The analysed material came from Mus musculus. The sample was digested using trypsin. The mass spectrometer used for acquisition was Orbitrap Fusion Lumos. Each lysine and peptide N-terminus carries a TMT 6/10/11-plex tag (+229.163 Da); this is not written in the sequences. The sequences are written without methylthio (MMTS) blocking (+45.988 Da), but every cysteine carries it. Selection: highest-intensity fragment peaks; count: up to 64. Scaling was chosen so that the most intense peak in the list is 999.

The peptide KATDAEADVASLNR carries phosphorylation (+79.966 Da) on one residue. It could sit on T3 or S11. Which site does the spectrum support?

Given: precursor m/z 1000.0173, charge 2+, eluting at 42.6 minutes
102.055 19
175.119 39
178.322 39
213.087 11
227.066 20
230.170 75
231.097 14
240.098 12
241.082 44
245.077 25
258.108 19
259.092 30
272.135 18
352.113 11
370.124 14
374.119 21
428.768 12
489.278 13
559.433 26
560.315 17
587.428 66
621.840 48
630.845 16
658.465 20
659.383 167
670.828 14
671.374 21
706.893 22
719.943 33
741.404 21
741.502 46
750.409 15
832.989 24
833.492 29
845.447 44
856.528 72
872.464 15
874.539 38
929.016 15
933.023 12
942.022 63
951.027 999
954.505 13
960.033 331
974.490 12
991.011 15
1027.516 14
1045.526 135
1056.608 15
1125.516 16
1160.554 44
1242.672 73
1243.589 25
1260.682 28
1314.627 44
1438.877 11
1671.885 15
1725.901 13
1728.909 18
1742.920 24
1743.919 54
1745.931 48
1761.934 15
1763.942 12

The evidence from y6 at 659.383, y8 at 845.447 and y10 at 1045.526 fits T3 and not S11. Assigned site T3: KAT(ph)DAEADVASLNR.

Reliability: 99%
Explained peaks: y1 at 175.119, y4 at 489.278, y5 at 560.315, y6 at 659.383, y8 at 845.447, y9 at 974.490, y10 at 1045.526, y11 at 1160.554, b1 at 587.428, b2 at 658.465, b4 at 954.505, b8++ at 670.828, y2-NH3 at 272.135, y10-H2O at 1027.516, y12-H3PO4 at 1243.589, y13-H3PO4 at 1314.627, b3-H3PO4 at 741.502, b4-H3PO4 at 856.528, b6-H3PO4 at 1056.608, b8-H3PO4 at 1242.672, b8-H3PO4++ at 621.840, b9-H3PO4++ at 671.374, b10-H3PO4++ at 706.893, b11-H3PO4++ at 750.409, a1 at 559.433, precursor-H3PO4++ at 951.027, precursor-H2O++ at 991.011, imm E at 102.055, cleaved tag at 230.170